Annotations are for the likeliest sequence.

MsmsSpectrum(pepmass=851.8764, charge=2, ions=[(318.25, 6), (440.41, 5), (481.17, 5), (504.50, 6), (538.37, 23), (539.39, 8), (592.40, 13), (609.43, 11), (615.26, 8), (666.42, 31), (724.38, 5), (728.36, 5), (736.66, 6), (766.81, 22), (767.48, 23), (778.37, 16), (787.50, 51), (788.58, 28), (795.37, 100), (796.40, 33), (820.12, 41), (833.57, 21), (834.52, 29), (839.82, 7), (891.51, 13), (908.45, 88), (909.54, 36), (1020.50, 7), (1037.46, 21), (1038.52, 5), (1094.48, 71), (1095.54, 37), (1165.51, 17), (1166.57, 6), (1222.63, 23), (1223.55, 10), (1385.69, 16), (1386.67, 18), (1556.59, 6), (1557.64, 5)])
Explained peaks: y4 (538.37) | y5 (666.42) | y6 (795.37) | y7 (908.45) | y8 (1094.48) | y9 (1222.63) | y10 (1385.69) | y11²⁺ (766.81) | b3 (318.25) | b4 (481.17) | b5 (609.43) | b8 (1037.46) | b9 (1165.51) | b12 (1556.59) | b5-NH3 (592.40) | b8-NH3 (1020.50) | b6-NH3 or y6-NH3 (778.37) | b7-NH3 or y7-NH3 (891.51) | y4 isotope (539.39) | y6 isotope (796.40) | y7 isotope (909.54) | b8 isotope (1038.52) | y8 isotope (1095.54) | b9 isotope (1166.57) | y9 isotope (1223.55) | b12 isotope (1557.64)
Ranked matches:
* GLM[Oxidation]YQWIEQDM[Oxidation]EK	0.99
Modified residues: oxidation on M3 and oxidation on M11
Formula: C74H111N17O25S2
Error: +0.2 ppm
Explained intensity: 71%
Backbone bonds with an ion: 9 of 12
Taxon: Homo sapiens

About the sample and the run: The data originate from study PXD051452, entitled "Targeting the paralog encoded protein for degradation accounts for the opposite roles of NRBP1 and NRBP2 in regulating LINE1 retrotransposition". Sample from Homo sapiens. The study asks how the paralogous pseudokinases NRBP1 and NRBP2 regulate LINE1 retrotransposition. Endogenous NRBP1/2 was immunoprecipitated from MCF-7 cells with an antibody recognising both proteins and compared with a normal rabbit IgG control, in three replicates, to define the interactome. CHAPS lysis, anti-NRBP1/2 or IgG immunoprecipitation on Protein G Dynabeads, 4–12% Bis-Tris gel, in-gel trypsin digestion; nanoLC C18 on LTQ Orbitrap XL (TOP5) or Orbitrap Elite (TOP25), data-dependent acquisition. The sample: strain: MCF-7; material: cells; extract: immunoprecipitate, in-gel trypsin digest. Peptides were generated by digestion with trypsin. Fragment masses are of low resolution, good to about 0.5 m/z.